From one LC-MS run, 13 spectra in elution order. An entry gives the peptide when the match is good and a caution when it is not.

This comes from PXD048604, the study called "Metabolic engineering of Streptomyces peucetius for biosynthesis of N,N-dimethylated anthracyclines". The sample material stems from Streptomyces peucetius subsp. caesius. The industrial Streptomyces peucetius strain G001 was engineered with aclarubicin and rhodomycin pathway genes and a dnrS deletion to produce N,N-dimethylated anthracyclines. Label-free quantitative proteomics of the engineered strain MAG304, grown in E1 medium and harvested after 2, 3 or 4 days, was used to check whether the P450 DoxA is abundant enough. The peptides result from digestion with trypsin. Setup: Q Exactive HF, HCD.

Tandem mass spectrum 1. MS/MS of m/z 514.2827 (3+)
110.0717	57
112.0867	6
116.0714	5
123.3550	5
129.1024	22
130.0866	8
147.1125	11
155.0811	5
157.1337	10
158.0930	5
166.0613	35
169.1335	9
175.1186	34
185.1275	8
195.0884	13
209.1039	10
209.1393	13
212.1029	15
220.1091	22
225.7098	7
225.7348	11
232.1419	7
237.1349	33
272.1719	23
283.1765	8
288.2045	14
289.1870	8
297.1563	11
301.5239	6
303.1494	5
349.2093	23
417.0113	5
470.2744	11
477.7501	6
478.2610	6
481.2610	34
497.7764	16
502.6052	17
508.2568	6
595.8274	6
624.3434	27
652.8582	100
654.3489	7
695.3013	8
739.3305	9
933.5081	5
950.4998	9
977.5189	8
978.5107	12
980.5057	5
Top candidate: VHGGPVPAEARPTPR - very high, 99%
Chemical formula: C67H109N23O19 | Precursor mass error: -0.5 ppm | Stretches of unproven order: G4-V6, P7-E9, A10-R11, P12-T13
Assigned peaks: 110.0717 = imm(H); 112.0867 = imm(R-NH3); 155.0811 = int(GP); 158.0930 = y1-NH3; 175.1186 = y1; 195.0884 = int(HG); 209.1393 = a2; 212.1029 = int(GGP); 237.1349 = b2; 272.1719 = y2; 349.2093 = y6++; 470.2744 = y4; 481.2610 = y14+++; 497.7764 = y9++; 624.3434 = y12++; 652.8582 = y13++; 977.5189 = y9-NH3

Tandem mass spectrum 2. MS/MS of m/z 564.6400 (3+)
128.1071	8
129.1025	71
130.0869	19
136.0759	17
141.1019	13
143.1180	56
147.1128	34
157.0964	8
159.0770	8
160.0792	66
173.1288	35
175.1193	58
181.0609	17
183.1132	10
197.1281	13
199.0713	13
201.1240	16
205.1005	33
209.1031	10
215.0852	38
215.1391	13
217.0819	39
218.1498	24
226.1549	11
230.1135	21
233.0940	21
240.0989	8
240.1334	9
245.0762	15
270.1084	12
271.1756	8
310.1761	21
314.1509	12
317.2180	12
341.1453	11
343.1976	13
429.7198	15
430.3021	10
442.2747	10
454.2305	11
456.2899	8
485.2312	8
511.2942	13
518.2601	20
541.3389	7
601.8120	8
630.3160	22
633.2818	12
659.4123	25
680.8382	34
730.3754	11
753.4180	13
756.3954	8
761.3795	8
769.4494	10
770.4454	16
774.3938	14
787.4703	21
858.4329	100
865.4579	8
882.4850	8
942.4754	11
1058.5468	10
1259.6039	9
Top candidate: [Carbamidomethyl]-IKESASTMQTQLVAK - low, 50%; or IK[Carbamidomethyl]ESASTMQTQLVAK - very low, 15%; or something else - very low, 35%
The fragments leave the site open.
Assigned peaks, assuming the first: 129.1025 = y1-H2O; 130.0869 = y1-NH3; 141.1019 = b2-H2O++; 143.1180 = a1; 147.1128 = y1; 201.1240 = y2-NH3; 218.1498 = y2; 317.2180 = y3; 343.1976 = int(TQL); 430.3021 = y4; 541.3389 = y5-NH3; 659.4123 = y6; 756.3954 = b7-H2O; 769.4494 = y7-H2O; 770.4454 = y7-NH3; 774.3938 = b7; 787.4703 = y7

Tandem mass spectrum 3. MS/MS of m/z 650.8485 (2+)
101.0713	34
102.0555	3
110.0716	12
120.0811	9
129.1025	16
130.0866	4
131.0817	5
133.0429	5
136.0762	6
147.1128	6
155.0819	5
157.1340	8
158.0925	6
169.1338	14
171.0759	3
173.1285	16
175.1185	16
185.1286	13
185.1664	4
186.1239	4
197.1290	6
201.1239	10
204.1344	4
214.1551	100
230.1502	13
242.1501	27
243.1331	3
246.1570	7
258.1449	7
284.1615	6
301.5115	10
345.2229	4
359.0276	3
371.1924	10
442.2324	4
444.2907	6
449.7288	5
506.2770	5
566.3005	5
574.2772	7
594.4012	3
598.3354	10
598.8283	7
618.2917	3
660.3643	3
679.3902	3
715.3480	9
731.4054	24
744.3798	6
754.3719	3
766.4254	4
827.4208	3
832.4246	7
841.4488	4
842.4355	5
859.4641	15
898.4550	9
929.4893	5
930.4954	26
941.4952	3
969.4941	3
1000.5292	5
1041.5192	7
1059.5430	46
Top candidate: [Carbamidomethyl]-AIEAQGTEVVRA - low, 60%; or something else - low, 40%
Assigned peaks: 101.0713 = a1; 102.0555 = imm(E); 214.1551 = a2; 242.1501 = b2; 243.1331 = int(IE); 246.1570 = y2; 345.2229 = y3; 371.1924 = b3; 442.2324 = b4; 444.2907 = y4; 731.4054 = y7; 841.4488 = y8-H2O; 842.4355 = y8-NH3; 859.4641 = y8; 930.4954 = y9; 1041.5192 = y10-H2O; 1059.5430 = y10

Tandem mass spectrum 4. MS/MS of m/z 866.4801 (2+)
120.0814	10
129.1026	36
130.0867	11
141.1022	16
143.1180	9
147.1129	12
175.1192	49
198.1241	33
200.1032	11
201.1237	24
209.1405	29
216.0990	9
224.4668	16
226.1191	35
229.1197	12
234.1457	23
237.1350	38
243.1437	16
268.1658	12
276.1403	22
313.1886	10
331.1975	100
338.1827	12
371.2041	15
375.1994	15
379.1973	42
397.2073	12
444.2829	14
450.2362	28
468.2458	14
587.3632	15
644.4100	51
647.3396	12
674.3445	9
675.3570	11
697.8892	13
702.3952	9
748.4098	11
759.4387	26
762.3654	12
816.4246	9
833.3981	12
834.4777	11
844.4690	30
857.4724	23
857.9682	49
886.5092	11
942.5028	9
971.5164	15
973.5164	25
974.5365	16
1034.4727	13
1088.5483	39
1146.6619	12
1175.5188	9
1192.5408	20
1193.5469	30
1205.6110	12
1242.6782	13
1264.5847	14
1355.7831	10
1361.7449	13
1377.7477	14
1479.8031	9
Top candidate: HVTPAVRPDDVLSGLR - high, 85%; or something else - very low, 15%
Chemical formula: C75H126N24O23 | Precursor mass error: +1.7 ppm | Stretches of unproven order: H1-V2, P4-R7, P8-D9, V11-L15
Assigned peaks: 175.1192 = y1; 209.1405 = a2; 237.1350 = b2; 268.1658 = int(PAV); 338.1827 = b3; 644.4100 = y6; 697.8892 = y13++; 748.4098 = y14++; 759.4387 = y7; 857.4724 = precursor-H2O++; 857.9682 = precursor-NH3++; 971.5164 = y9; 973.5164 = b9; 1088.5483 = b10; 1377.7477 = y13-NH3

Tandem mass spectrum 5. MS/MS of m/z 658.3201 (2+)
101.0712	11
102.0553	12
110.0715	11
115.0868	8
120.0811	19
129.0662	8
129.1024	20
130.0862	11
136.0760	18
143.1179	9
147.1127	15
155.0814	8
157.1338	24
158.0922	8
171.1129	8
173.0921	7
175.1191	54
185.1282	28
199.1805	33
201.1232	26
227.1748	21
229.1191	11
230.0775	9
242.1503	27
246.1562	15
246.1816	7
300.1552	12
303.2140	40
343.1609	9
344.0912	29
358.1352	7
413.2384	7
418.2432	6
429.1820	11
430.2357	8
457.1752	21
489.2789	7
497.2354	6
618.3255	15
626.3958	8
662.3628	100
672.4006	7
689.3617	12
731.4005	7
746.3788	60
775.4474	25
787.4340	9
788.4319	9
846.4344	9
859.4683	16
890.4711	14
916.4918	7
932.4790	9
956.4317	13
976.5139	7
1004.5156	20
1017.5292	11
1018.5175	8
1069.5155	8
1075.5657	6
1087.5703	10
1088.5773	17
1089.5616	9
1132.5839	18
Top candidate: C[Pyro-carbamidomethyl]AELLGAEADKR - moderate, 70%; or something else - very low, 30%
Assigned peaks: 102.0553 = imm(E); 158.0922 = y1-NH3; 175.1191 = y1; 242.1503 = int(LGA); 303.2140 = y2; 344.0912 = b3; 413.2384 = int(ELLG); 418.2432 = y3; 429.1820 = a4; 430.2357 = y8++; 457.1752 = b4; 489.2789 = y4; 618.3255 = y5; 689.3617 = y6; 746.3788 = y7; 859.4683 = y8

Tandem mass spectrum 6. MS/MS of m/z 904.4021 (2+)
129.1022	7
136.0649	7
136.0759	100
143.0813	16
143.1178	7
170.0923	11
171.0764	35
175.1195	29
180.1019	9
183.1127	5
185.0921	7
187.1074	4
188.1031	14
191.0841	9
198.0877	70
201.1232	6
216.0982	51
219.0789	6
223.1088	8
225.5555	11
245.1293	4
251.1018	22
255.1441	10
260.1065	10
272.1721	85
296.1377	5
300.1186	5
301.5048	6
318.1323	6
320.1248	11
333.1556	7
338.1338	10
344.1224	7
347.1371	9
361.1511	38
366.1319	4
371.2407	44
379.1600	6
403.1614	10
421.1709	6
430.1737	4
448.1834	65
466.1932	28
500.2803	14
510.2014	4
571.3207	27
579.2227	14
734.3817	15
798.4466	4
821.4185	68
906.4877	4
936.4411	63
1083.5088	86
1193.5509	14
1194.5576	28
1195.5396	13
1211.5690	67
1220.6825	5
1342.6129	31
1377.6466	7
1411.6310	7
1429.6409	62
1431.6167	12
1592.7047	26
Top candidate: [Carbamidomethyl]-ASYSMQFDSYAEVPR - moderate, 75%; or something else - very low, 25%
Assigned peaks: 136.0759 = imm(Y); 175.1195 = y1; 188.1031 = a2; 191.0841 = int(SM-CO); 198.0877 = b2-H2O; 216.0982 = b2; 219.0789 = int(SM); 223.1088 = int(SY-CO); 251.1018 = int(SY); 255.1441 = y2-NH3; 260.1065 = int(MQ); 272.1721 = y2; 320.1248 = int(SYS-H2O); 338.1338 = int(SYS); 347.1371 = int(SMQ); 361.1511 = b3-H2O; 366.1319 = int(DSY); 371.2407 = y3; 379.1600 = b3; 448.1834 = b4-H2O; 466.1932 = b4; 500.2803 = y4; 510.2014 = int(YSMQ); 571.3207 = y5; 579.2227 = b5-H2O; 734.3817 = y6; 821.4185 = y7; 936.4411 = y8; 1083.5088 = y9; 1193.5509 = y10-H2O; 1211.5690 = y10; 1342.6129 = y11; 1411.6310 = y12-H2O; 1429.6409 = y12; 1592.7047 = y13

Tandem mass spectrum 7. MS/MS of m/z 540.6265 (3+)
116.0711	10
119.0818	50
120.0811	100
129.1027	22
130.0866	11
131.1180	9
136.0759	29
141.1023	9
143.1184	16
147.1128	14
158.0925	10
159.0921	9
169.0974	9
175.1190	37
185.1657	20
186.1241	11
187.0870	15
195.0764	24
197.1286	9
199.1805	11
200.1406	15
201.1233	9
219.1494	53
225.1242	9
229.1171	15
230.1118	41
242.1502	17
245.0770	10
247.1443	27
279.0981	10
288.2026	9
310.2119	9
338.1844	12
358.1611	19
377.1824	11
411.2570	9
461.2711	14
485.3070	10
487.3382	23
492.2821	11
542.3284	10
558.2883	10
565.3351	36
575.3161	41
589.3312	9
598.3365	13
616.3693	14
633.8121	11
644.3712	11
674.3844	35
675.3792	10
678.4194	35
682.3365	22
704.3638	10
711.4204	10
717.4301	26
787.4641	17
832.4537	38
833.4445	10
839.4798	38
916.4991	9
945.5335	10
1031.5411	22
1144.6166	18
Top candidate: TQFVLDELVNK[Carbamidomethyl]EK - moderate, 65%; or TQFVLDELVNKE[Carbamidomethyl]K - very low, 10%; or something else - very low, 25%
The fragments leave the site open.
Assigned peaks, assuming the first: 120.0811 = imm(F); 129.1027 = y1-H2O; 130.0866 = y1-NH3; 147.1128 = y1; 230.1118 = b2; 358.1611 = int(LDE); 377.1824 = b3; 461.2711 = y3; 558.2883 = y4-NH3; 575.3161 = y4; 589.3312 = b5; 674.3844 = y5; 704.3638 = b6; 787.4641 = y6; 916.4991 = y7; 1031.5411 = y8; 1144.6166 = y9

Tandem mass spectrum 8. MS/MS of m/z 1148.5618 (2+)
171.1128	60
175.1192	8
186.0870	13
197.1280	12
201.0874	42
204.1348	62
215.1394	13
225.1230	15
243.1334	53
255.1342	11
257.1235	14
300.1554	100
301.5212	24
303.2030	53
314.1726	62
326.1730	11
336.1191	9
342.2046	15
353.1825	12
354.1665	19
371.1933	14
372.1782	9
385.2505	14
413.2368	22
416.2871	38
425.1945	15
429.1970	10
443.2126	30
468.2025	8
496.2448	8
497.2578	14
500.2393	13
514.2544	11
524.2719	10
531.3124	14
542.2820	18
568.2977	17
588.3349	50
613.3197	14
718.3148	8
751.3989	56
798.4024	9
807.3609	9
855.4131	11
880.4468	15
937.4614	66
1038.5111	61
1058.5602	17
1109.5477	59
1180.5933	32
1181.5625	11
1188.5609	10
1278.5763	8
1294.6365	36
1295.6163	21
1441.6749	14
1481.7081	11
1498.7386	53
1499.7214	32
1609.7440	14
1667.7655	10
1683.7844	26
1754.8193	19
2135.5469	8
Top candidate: none found

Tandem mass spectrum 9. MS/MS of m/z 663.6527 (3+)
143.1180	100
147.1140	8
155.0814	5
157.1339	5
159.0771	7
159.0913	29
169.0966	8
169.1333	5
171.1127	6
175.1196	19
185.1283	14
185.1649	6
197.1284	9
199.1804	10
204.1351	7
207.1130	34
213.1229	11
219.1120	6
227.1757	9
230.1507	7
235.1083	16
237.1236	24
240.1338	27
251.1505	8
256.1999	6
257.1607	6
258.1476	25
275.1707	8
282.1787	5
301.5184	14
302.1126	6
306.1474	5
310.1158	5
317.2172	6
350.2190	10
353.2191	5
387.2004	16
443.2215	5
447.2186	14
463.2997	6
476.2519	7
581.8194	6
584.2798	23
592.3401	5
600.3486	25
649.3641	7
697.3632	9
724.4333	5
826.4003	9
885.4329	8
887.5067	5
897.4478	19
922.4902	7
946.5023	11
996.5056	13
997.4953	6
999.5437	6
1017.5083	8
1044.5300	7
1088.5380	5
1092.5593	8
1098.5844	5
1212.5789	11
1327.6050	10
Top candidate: [Carbamidomethyl]-ISFAWDSEVAEIHGDQK - high, 85%; or something else - very low, 15%
Chemical formula: C88H129N23O30 | Precursor mass error: +4.4 ppm | Stretches of unproven order: F3-A4, S7-E8, G14-D15
Assigned peaks: 143.1180 = a1; 147.1140 = y1; 159.0913 = imm(W); 171.1127 = b1; 207.1130 = int(SF-CO); 219.1120 = int(FA); 230.1507 = a2; 235.1083 = int(SF); 240.1338 = b2-H2O; 251.1505 = int(IH); 257.1607 = y2-H2O; 258.1476 = b2; 275.1707 = y2; 302.1126 = int(WD); 306.1474 = int(SFA); 310.1158 = int(HGD); 387.2004 = b3-H2O; 447.2186 = y4; 476.2519 = b4; 584.2798 = y5; 697.3632 = y6; 826.4003 = y7; 897.4478 = y8; 996.5056 = y9; 1212.5789 = y11; 1327.6050 = y12

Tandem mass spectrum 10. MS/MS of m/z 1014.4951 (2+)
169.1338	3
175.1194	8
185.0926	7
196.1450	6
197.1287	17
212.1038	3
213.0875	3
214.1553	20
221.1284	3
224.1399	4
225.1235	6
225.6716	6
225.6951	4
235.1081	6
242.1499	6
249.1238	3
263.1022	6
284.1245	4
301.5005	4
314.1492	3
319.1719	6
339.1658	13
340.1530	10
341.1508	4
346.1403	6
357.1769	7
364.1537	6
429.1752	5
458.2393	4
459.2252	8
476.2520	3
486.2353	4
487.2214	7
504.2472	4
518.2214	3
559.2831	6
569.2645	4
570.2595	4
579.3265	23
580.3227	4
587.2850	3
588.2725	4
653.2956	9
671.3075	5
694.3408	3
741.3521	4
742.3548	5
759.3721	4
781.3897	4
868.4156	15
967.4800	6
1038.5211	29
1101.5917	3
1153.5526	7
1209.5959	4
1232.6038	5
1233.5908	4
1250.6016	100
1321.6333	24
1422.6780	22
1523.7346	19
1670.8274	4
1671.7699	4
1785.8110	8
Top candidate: QIDFTTAPDAVSSDFIGSR with an M+1 precursor - very high, 99%
Chemical formula: C88H135N23O32 | Stretches of unproven order: Q1-I2, F15-I16, G17-S18
Assigned peaks: 175.1194 = y1; 185.0926 = int(PD-CO); 213.0875 = int(PD); 214.1553 = a2; 221.1284 = int(FT-CO); 224.1399 = b2-H2O; 225.1235 = b2-NH3; 235.1081 = int(DF-CO); 242.1499 = b2; 249.1238 = int(FT); 263.1022 = int(DF); 284.1245 = int(APD); 319.1719 = y3; 339.1658 = b3-H2O; 340.1530 = b3-NH3; 357.1769 = b3; 476.2520 = a4; 486.2353 = b4-H2O; 487.2214 = b4-NH3; 504.2472 = b4; 579.3265 = y5; 587.2850 = b5-H2O; 588.2725 = b5-NH3; 694.3408 = y6; 759.3721 = b7-H2O; 781.3897 = y7; 868.4156 = y8; 967.4800 = y9; 1038.5211 = y10; 1153.5526 = y11; 1232.6038 = y12-H2O; 1233.5908 = y12-NH3; 1250.6016 = y12; 1321.6333 = y13; 1422.6780 = y14; 1523.7346 = y15; 1670.8274 = y16; 1785.8110 = y17

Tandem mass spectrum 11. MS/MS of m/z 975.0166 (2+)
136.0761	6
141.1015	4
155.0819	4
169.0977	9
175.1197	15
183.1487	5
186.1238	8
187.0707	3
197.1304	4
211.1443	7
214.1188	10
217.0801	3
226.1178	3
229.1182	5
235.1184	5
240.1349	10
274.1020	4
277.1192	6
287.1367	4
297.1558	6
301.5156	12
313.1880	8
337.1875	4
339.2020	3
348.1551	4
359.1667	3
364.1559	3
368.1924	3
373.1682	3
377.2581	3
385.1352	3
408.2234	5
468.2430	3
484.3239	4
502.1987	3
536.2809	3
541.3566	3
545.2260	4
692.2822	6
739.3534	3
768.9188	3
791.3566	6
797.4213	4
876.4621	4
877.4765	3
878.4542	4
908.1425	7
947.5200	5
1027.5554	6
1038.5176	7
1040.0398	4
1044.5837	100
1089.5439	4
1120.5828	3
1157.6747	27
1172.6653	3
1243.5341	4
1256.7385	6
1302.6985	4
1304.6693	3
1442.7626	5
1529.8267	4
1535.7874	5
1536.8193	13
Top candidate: AAFESGEVLPPYGISIAAR with an M+1 precursor - high, 90%
Chemical formula: C89H138N22O27 | Stretches of unproven order: A1-E4, S5-E7, P11-A18
Assigned peaks: 136.0761 = imm(Y); 175.1197 = y1; 183.1487 = int(LP-CO); 187.0707 = int(GE); 211.1443 = int(LP); 217.0801 = int(ES); 229.1182 = int(EV); 274.1020 = int(ESG); 277.1192 = int(FE); 348.1551 = int(AFE); 545.2260 = b6-H2O; 692.2822 = b7; 791.3566 = b8; 947.5200 = y9; 1027.5554 = y10-NH3; 1044.5837 = y10; 1157.6747 = y11; 1256.7385 = y12; 1529.8267 = y15

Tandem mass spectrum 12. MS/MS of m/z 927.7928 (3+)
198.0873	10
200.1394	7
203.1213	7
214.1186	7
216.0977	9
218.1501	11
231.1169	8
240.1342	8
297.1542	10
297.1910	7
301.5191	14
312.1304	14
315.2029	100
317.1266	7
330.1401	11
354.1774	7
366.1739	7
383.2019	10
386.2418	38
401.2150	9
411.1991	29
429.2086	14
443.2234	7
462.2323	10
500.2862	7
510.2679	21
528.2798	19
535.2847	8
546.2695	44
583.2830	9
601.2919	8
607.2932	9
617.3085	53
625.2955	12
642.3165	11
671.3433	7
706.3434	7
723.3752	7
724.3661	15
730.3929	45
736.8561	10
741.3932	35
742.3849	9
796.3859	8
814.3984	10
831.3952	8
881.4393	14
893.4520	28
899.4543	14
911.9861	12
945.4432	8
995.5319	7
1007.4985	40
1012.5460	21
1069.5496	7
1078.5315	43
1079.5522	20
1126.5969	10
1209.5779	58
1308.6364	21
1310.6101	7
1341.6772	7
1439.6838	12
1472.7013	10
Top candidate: AGGGSVVNVSALGGSQMVMANYLAC[Carbamidomethyl]APAK with an M+1 precursor - very high, 99%
Chemical formula: C117H194N34O38S3 | Stretches of unproven order: A1-S5, S10-A11, S15-Q16, A28-K29
Assigned peaks: 198.0873 = int(SQ-H2O); 200.1394 = y2-H2O; 203.1213 = int(MV-CO); 214.1186 = int(VN); 216.0977 = int(SQ); 218.1501 = y2; 231.1169 = int(MV); 240.1342 = int(APA); 297.1910 = y3-H2O; 312.1304 = b5-H2O; 315.2029 = y3; 317.1266 = int(MAN); 330.1401 = b5; 386.2418 = y4; 401.2150 = a6; 411.1991 = b6-H2O; 429.2086 = b6; 462.2323 = int(ANYL); 500.2862 = a7; 510.2679 = b7-H2O; 528.2798 = b7; 546.2695 = y5; 617.3085 = y6; 625.2955 = b8-NH3; 642.3165 = b8; 723.3752 = b9-H2O; 724.3661 = b9-NH3; 730.3929 = y7; 741.3932 = b9; 881.4393 = b11-H2O; 893.4520 = y8; 899.4543 = b11; 995.5319 = b12-NH3; 1007.4985 = y9; 1012.5460 = b12; 1069.5496 = b13; 1078.5315 = y10; 1126.5969 = b14; 1209.5779 = y11; 1308.6364 = y12; 1341.6772 = b16; 1439.6838 = y13; 1472.7013 = b17

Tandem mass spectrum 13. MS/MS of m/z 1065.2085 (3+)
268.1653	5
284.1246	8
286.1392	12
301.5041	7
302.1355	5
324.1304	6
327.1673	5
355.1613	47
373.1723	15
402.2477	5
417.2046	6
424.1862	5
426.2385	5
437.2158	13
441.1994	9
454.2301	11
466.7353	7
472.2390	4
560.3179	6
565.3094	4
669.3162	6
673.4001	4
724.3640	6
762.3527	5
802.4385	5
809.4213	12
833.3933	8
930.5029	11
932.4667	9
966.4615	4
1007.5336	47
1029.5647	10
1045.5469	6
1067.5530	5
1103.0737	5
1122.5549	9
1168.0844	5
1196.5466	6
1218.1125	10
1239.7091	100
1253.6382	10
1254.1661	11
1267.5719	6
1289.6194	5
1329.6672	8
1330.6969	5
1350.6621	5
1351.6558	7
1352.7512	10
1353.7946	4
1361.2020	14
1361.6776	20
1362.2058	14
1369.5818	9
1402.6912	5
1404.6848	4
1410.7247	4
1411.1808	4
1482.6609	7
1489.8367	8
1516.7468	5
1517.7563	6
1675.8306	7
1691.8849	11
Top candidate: ADVSVSQATEAAEEISDHIPIVQELGTGGLR with an M+1 precursor - very high, 99%
Chemical formula: C135H222N38O51 | Stretches of unproven order: A1-V3, S6-Q7, T9-E10, A12-I15, S16-D17, H18-I19, P20-I21, G26-T27, G28-R31
Assigned peaks: 284.1246 = int(DVS-H2O); 286.1392 = b3; 302.1355 = int(DVS); 355.1613 = b4-H2O; 373.1723 = b4; 402.2477 = y4; 454.2301 = b5-H2O; 472.2390 = b5; 560.3179 = y6; 669.3162 = b7-H2O; 673.4001 = y7; 802.4385 = y8; 930.5029 = y9; 1029.5647 = y10; 1067.5530 = y20++; 1103.0737 = y21++; 1218.1125 = y23++; 1239.7091 = y12; 1253.6382 = y24++; 1361.2020 = y26++; 1410.7247 = y27++; 1489.8367 = y14; 1691.8849 = y16